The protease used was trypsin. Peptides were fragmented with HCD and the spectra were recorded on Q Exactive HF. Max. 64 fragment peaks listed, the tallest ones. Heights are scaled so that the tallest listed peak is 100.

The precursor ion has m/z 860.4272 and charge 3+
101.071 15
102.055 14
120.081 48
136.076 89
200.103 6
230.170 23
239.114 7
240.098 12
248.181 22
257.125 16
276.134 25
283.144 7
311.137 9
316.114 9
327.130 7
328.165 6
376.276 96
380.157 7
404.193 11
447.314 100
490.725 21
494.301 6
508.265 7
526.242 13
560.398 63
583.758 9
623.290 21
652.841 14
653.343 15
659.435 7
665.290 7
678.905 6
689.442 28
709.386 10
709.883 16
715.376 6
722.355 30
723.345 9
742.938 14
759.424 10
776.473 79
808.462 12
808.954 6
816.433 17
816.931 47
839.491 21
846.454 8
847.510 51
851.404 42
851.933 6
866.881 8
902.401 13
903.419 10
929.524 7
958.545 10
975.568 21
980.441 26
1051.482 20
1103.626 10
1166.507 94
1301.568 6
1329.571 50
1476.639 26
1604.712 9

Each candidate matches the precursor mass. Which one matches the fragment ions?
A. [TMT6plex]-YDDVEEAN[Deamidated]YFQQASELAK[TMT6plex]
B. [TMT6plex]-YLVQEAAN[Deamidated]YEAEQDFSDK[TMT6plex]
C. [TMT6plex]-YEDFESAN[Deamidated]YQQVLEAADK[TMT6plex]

A = [TMT6plex]-YDDVEEAN[Deamidated]YFQQASELAK[TMT6plex]. b and y ions matched: 18 for A, 1 for B and 1 for C.

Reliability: 99%
Assignments:
101.07: Q immonium
102.06: E immonium
120.08: F immonium
136.08: Y immonium
200.10: int QA
230.17: tag ion
257.13: int QQ
276.13: int FQ
316.11: int EAN[Deamidated]
328.17: int QQA
376.28: y1
404.19: int FQQ
447.31: y2
508.27: b2
560.40: y3
623.29: b3
689.44: y4
722.36: b4
776.47: y5
847.51: y6
851.40: b5
958.55: y7-NH3
975.57: y7
980.44: b6
1051.48: b7
1103.63: y8
1166.51: b8
1301.57: a9
1329.57: b9
1476.64: b10
1604.71: b11